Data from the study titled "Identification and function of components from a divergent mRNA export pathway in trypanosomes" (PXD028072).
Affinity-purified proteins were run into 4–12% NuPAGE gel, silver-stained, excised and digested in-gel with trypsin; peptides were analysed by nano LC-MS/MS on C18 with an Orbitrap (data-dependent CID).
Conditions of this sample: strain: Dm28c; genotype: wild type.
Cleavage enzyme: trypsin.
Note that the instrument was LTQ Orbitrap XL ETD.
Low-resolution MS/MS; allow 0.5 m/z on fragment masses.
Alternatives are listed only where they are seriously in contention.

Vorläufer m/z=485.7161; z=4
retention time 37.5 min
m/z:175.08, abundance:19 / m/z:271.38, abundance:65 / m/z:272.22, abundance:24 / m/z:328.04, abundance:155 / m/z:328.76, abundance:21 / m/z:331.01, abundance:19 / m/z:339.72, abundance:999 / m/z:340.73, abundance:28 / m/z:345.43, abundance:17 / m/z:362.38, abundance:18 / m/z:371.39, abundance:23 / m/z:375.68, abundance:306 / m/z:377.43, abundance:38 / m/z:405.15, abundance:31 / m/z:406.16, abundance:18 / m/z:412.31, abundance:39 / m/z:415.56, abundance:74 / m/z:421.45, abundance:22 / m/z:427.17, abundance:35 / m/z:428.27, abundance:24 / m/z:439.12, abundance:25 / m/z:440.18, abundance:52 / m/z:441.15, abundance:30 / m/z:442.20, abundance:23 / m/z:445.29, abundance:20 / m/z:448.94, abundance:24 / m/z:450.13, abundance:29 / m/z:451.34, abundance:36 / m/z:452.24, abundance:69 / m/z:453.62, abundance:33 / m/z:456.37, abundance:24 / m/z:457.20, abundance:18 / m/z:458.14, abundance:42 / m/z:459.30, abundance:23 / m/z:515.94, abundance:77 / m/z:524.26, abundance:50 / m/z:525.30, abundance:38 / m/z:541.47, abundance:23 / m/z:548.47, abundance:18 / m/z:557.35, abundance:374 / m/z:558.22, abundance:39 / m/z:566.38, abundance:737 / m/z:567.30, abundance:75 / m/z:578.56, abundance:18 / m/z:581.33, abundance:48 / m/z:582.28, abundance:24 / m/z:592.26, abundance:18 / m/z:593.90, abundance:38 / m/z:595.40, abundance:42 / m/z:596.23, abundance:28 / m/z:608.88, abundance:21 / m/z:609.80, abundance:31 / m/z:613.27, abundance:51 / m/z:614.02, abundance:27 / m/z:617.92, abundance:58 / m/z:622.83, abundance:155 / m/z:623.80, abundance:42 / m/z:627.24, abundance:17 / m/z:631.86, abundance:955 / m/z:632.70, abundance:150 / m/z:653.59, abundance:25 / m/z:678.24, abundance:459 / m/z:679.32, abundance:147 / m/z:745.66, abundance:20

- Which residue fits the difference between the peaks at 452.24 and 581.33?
  The two peaks differ by 129.09; this matches glutamate (E), residue mass 129.04.

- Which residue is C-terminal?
  Arginine, symbol R.

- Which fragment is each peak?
  y(3) at 452.24 | y(4) at 581.33 | y(5) at 678.24 | y(5)²⁺ at 339.72 | b(9)²⁺ at 566.38 | b(10)²⁺ at 631.86 | b(9)-H2O²⁺ at 557.35 | b(10)-H2O²⁺ at 622.83 | y(4) 13C at 582.28 | y(5) 13C at 679.32

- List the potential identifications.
  1) HRYPSMEETMPENYR [99%]

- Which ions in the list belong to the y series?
  y3, y4 and y5.

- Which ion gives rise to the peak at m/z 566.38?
  m/z 566.38 represents b(9)²⁺, namely the first 9 residues (HRYPSMEET), charge 2+.

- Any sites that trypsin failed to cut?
  Missed after R2; count 1.

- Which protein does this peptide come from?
  pyruvate, phosphate dikinase (TCDM_00696, V5BBD4), residues 317 to 331.